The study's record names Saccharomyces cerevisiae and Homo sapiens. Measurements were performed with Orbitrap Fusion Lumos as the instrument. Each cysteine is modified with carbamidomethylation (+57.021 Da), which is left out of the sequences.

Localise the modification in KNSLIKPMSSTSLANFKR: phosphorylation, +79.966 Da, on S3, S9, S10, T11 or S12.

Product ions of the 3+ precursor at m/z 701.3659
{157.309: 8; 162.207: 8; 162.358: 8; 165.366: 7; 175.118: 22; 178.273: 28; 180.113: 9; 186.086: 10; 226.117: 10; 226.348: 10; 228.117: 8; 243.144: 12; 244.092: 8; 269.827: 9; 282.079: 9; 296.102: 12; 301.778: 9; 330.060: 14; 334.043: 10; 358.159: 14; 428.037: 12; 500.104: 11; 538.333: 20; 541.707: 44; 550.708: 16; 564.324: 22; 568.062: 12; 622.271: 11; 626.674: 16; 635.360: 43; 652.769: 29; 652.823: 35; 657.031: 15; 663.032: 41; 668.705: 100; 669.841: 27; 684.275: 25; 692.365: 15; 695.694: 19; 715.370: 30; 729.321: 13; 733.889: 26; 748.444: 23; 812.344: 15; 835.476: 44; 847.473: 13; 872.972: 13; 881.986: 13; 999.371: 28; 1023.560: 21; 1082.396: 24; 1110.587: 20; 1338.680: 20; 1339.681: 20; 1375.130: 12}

The peptide is KNS(+79.97)LIKPMSSTSLANFKR; the site is S3. A modification at S3 accounts for y12++ at 669.841, y13++ at 733.889 and y10 at 1110.587, whereas one at S9 does not. The observation of y12++ at 669.841, y13++ at 733.889 and y9 at 1023.560 is consistent with S3 and inconsistent with S10. On the basis of y12++ at 669.841, y13++ at 733.889 and y9 at 1023.560, the site that fits is S3, not T11.

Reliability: 99%
Fragment matches:
ion	m/z
precursor-H3PO4+++	668.705
y7	835.476
y5	635.360
y12++	669.841
y13++	733.889
y6	748.444
y4	564.324
y1	175.118
y9	1023.560
y10	1110.587
y12 isotope	1339.681
b5-H3PO4	538.333
y12	1338.680
precursor-NH3+++	695.694
b2	243.144
b2-NH3	226.117
AN internal	186.086